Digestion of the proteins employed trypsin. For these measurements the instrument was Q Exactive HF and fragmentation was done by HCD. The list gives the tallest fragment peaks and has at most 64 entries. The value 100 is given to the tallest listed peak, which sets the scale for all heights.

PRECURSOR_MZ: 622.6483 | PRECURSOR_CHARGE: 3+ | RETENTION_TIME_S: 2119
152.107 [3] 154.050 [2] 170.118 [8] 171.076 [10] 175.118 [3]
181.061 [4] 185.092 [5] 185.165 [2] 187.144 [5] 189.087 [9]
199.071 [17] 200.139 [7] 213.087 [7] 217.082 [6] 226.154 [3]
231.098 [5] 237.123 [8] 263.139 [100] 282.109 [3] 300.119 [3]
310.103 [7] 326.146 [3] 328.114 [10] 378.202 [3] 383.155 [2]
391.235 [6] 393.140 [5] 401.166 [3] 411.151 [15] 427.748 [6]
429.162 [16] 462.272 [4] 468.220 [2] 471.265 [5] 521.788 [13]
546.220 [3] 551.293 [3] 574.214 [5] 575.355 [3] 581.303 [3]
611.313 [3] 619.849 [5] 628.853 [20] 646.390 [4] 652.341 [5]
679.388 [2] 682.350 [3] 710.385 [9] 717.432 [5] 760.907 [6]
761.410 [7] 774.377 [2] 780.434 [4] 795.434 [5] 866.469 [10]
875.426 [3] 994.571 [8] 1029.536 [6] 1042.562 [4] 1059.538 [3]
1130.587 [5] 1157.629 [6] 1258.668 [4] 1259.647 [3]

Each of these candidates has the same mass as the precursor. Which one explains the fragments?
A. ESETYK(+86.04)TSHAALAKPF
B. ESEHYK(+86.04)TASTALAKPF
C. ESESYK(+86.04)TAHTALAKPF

A
Matched b and y ions stand at 14 for A, 7 for B and 7 for C.

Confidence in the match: fairly confident
Ions assigned:
  189.087 a2
  199.071 b2-18
  200.139 int. AK
  213.087 int. ET-18
  217.082 b2
  226.154 int. KP
  231.098 int. ET
  263.139 y2
  326.146 int. TSH
  328.114 b3-18
  378.202 int. YK(+86.04)
  391.235 y3
  427.748 y8^2+
  429.162 b4-18
  462.272 y4
  471.265 y9^2+
  521.788 y10^2+
  575.355 y5
  619.849 y11-18^2+
  628.853 y11^2+
  646.390 y6
  710.385 y12^2+
  717.432 y7
  760.907 y13^2+
  761.410 y13^2+ 13C
  1042.562 y10